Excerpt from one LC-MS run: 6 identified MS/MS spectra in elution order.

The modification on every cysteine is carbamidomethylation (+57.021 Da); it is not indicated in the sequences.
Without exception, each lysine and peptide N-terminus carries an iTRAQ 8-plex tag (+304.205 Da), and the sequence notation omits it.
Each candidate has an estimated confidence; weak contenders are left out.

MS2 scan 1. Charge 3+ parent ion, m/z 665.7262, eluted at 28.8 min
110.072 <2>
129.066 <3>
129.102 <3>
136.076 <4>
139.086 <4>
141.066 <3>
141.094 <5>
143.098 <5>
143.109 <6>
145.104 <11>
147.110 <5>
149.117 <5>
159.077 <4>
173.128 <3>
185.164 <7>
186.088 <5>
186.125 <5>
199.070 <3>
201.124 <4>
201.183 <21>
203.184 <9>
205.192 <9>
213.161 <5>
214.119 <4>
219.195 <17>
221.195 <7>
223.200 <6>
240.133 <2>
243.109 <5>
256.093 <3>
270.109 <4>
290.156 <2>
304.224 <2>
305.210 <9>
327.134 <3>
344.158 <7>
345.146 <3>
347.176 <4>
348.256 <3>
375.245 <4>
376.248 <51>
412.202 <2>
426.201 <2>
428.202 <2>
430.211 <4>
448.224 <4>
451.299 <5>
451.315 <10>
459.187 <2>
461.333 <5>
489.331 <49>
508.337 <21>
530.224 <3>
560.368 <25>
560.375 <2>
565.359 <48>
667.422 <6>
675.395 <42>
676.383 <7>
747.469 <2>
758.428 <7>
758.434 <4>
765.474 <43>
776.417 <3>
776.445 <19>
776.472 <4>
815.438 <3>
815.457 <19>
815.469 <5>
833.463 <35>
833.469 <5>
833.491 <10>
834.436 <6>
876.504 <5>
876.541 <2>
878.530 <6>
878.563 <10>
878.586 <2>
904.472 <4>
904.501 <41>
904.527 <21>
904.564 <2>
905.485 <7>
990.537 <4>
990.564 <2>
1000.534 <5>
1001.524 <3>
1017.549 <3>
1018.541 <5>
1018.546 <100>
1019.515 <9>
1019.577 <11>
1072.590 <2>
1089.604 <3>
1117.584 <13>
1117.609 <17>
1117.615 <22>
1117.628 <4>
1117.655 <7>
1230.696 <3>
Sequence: AIADTGANVIVTGGK
Certainty: 0.99
Mods: only the fixed ones
Formula: C73[13C]14H151N23[15N]2O27
Error: -2.7 ppm
Bonds covered: 13 of 14
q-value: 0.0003
Organism: Felis catus
Neutral mass: 1994.157 Da
Fragment assignments:
129.07 → int. GA
141.07 → int. TG-H2O
159.08 → int. TG
173.13 → int. VT-CO
185.16 → int. VI-CO
186.09 → int. AN
186.13 → int. NV-CO
201.12 → int. VT
213.16 → int. VI
214.12 → int. NV
243.11 → int. GAN
305.21 → cleaved tag
344.16 → int. TGAN
348.26 → a_1
376.25 → b_1
451.32 → y_1
461.33 → a_2
489.33 → b_2
508.34 → y_2
560.37 → b_3
565.36 → y_3
675.40 → b_4
747.47 → y_5-H2O
758.43 → b_5-H2O
765.47 → y_5
776.45 → b_5
815.46 → b_6-H2O
833.47 → b_6
876.50 → a_7
878.56 → y_6
904.50 → b_7
1000.53 → b_8-H2O
1001.52 → b_8-NH3
1018.55 → b_8
1117.62 → b_9
1230.70 → b_10

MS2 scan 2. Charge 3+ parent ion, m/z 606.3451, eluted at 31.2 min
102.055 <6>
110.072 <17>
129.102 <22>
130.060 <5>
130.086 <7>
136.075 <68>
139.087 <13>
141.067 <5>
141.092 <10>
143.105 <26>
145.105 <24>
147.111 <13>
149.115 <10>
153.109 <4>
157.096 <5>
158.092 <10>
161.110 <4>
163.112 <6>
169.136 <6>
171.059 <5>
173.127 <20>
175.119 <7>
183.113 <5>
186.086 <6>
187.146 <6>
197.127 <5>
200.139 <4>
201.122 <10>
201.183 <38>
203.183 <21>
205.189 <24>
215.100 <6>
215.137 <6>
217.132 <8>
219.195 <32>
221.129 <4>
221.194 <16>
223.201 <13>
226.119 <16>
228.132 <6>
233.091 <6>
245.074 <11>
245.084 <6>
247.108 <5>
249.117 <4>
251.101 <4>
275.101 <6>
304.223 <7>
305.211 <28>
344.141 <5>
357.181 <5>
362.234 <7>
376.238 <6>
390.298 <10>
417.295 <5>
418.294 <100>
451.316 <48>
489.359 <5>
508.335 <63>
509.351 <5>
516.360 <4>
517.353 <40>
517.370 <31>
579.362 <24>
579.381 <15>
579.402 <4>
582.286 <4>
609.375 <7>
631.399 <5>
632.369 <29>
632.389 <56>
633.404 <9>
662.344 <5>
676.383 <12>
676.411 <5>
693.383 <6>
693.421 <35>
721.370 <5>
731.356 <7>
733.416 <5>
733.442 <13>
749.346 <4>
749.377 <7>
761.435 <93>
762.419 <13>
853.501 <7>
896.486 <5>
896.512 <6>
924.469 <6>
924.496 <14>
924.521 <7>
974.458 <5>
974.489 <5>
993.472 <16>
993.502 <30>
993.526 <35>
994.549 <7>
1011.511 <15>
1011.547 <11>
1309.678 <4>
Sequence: LVDEYSLNAGK
Certainty: 0.99
Mods: only the fixed ones
Formula: C67[13C]14H133N19[15N]2O25
Error: -3.1 ppm
Bonds covered: 10 of 10
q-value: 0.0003
Organism: Felis catus
Neutral mass: 1816.013 Da
Fragment assignments:
102.06 → imm E
136.08 → imm Y
158.09 → int. NA-CO
173.13 → int. SL-CO
183.11 → int. SL-H2O
186.09 → int. NA
200.14 → int. LN-CO
201.12 → int. SL
215.10 → int. VD
228.13 → int. LN
233.09 → int. YS-H2O
251.10 → int. YS
305.21 → cleaved tag
390.30 → a_1
418.29 → b_1
451.32 → y_1
508.34 → y_2
517.37 → b_2
579.38 → y_3
632.39 → b_3
676.38 → y_4-NH3
693.42 → y_4
733.44 → a_4
761.44 → b_4
924.50 → b_5
993.53 → b_6-H2O
1011.55 → b_6
1309.68 → b_9

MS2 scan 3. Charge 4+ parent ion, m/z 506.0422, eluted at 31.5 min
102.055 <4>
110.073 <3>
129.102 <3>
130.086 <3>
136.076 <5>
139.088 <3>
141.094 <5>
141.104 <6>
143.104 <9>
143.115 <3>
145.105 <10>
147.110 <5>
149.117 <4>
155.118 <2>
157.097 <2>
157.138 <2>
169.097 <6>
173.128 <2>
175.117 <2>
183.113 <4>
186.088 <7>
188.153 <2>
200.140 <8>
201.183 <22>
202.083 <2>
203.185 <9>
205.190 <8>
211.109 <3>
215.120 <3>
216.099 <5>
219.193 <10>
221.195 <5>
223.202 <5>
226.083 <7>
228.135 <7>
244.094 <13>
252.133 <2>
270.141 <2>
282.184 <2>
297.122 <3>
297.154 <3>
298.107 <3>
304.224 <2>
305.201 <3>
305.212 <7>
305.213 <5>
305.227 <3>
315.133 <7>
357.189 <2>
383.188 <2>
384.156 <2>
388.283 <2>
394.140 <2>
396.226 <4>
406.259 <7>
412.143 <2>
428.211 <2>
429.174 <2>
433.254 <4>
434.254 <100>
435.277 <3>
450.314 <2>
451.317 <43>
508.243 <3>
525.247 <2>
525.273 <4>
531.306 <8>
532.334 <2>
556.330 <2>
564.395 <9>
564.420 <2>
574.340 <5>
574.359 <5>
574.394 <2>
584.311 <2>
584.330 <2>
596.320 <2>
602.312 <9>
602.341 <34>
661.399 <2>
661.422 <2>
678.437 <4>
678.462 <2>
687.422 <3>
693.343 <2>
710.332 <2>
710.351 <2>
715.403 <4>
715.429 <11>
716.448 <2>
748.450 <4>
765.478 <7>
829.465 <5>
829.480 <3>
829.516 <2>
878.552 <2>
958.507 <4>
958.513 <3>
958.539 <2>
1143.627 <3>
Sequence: EPALNEANLSNLK
Certainty: 0.99
Mods: only the fixed ones
Formula: C74[13C]14H149N23[15N]2O28
Error: -0.9 ppm
Bonds covered: 11 of 12
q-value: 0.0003
Organism: Felis catus
Neutral mass: 2020.140 Da
Fragment assignments:
102.06 → imm E
169.10 → int. PA
186.09 → int. AN
200.14 → int. LN-CO
202.08 → int. SN
216.10 → int. NE-CO
226.08 → int. NE-H2O
228.14 → int. LN
244.09 → int. NE
305.21 → cleaved tag
396.23 → int. PALN
406.26 → a_1
428.21 → int. ALNE
429.17 → int. NEAN
434.25 → b_1
451.32 → y_1
531.31 → b_2
532.33 → y_7^2+
564.40 → y_2
574.36 → a_3
584.33 → b_3-H2O
602.34 → b_3
661.42 → y_3-NH3
678.44 → y_3
715.43 → b_4
748.45 → y_4-NH3
765.48 → y_4
829.47 → b_5
878.55 → y_5
958.51 → b_6

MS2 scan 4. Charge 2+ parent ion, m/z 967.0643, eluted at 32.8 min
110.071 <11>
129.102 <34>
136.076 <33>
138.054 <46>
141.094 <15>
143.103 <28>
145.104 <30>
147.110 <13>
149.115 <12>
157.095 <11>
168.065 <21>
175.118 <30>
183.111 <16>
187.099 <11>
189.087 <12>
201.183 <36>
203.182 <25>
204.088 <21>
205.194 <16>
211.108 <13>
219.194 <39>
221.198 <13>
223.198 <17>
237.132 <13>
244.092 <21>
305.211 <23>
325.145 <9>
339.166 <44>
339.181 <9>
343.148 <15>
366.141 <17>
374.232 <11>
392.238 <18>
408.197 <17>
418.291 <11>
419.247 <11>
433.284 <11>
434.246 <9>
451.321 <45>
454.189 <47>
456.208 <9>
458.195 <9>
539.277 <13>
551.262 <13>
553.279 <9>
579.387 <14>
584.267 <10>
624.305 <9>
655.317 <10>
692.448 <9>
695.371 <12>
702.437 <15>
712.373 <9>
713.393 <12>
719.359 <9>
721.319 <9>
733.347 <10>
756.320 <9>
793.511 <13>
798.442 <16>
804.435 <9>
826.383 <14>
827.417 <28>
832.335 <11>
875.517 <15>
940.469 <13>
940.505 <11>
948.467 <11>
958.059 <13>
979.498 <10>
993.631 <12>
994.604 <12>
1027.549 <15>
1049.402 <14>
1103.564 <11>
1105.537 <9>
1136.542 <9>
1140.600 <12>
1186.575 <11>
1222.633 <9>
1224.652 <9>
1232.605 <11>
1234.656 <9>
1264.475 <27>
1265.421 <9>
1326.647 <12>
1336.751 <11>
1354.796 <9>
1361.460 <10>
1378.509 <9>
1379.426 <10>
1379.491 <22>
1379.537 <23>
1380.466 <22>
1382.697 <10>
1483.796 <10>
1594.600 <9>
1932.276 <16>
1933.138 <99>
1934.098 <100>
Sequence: SASYNLSLTLQK
Certainty: 0.90
Mods: only the fixed ones
Formula: C72[13C]14H145N21[15N]2O26
Error: -0.1 ppm
Bonds covered: 8 of 11
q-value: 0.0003
Organism: Felis catus
Neutral mass: 1932.114 Da
Fragment assignments:
136.08 → imm Y
305.21 → cleaved tag
392.24 → b_1
451.32 → y_1
579.39 → y_2
692.45 → y_3
695.37 → b_4-H2O
793.51 → y_4
827.42 → b_5
940.51 → b_6
958.06 → prec-H2O^2+
993.63 → y_6
1027.55 → b_7
1140.60 → b_8
1224.65 → b_9-NH3
1336.75 → b_10-H2O

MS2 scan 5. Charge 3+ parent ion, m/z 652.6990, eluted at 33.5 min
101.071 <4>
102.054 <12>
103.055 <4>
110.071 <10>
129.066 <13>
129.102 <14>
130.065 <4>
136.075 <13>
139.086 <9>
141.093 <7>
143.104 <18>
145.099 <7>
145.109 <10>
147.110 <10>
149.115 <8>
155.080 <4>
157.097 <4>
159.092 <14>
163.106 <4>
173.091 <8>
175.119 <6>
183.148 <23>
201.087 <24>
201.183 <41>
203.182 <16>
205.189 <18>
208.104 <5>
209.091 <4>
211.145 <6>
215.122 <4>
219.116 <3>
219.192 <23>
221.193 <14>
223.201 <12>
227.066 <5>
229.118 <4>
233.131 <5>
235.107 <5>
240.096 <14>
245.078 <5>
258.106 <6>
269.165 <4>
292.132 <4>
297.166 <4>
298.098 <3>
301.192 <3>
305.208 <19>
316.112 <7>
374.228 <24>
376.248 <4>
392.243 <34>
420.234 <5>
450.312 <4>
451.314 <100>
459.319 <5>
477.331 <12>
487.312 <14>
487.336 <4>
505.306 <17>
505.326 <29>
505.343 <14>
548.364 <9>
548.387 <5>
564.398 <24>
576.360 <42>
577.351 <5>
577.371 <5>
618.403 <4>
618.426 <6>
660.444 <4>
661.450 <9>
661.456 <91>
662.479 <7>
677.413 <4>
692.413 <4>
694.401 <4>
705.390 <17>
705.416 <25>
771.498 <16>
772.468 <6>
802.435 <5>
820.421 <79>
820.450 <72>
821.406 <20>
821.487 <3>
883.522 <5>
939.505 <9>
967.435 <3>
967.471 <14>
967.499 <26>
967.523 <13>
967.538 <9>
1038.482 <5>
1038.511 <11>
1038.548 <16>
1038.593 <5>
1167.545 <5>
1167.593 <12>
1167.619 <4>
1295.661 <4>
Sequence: SLAEDFAEQPIK
Certainty: 0.99
Mods: only the fixed ones
Formula: C74[13C]14H142N20[15N]2O27
Error: -3.8 ppm
Bonds covered: 11 of 11
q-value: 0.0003
Organism: Felis catus
Neutral mass: 1955.075 Da
Fragment assignments:
101.07 → imm Q
102.05 → imm E
316.11 → int. AED
392.24 → b_1
451.31 → y_1
477.33 → a_2
487.31 → b_2-H2O
505.33 → b_2
548.36 → a_3
564.40 → y_2
576.36 → b_3
661.46 → y_3
677.41 → a_4
705.42 → b_4
771.50 → y_4-H2O
802.44 → b_5-H2O
820.42 → b_5
939.51 → a_6
967.50 → b_6
1038.55 → b_7
1167.59 → b_8
1295.66 → b_9

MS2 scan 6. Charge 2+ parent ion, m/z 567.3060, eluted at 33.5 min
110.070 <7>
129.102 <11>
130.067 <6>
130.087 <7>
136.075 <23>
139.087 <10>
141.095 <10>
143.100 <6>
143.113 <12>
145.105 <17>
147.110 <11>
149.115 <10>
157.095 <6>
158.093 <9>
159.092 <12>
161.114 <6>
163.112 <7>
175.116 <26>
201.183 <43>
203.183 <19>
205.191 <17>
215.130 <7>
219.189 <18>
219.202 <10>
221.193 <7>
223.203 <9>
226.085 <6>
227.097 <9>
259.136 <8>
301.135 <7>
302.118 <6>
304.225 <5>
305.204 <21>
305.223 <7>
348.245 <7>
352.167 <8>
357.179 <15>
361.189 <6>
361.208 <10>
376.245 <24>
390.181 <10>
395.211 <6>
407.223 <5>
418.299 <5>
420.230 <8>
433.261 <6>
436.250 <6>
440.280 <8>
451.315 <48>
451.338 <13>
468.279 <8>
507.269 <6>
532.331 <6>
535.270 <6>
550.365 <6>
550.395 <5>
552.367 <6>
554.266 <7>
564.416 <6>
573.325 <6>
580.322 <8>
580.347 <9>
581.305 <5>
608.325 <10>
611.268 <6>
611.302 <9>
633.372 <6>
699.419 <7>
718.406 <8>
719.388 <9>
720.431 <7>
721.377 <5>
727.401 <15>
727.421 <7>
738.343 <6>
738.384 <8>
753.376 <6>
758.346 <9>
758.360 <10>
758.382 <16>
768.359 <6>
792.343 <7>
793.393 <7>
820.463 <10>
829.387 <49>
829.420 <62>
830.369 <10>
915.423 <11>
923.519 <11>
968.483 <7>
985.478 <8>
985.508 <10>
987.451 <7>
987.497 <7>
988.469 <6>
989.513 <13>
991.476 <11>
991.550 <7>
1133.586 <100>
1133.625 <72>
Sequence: AFGFMTR
Certainty: 0.90
Mods: only the fixed ones
Formula: C45[13C]7H80N13[15N]O12S
Error: -2.8 ppm
Bonds covered: 5 of 6
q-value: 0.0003
Organism: Felis catus
Neutral mass: 1132.597 Da
Fragment assignments:
158.09 → y_1-NH3
175.12 → y_1
259.14 → y_2-NH3
348.25 → a_1
376.25 → b_1
390.18 → y_3-NH3
554.27 → y_4
580.35 → b_3
611.30 → y_5
727.40 → b_4
758.36 → y_6

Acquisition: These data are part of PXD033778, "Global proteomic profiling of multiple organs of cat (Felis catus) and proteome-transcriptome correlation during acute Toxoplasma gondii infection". The origin of the sample is Felis catus. Cats were orally infected with Toxoplasma gondii PRU cysts or given PBS, and six organs were harvested on day 7 post-infection. iTRAQ 8-plex proteomics compared infected and control cats in each organ. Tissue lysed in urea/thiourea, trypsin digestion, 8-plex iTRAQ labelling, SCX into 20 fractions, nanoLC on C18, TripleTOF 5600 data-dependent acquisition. Digestion: trypsin. What were the spectra measured on? TripleTOF 5600.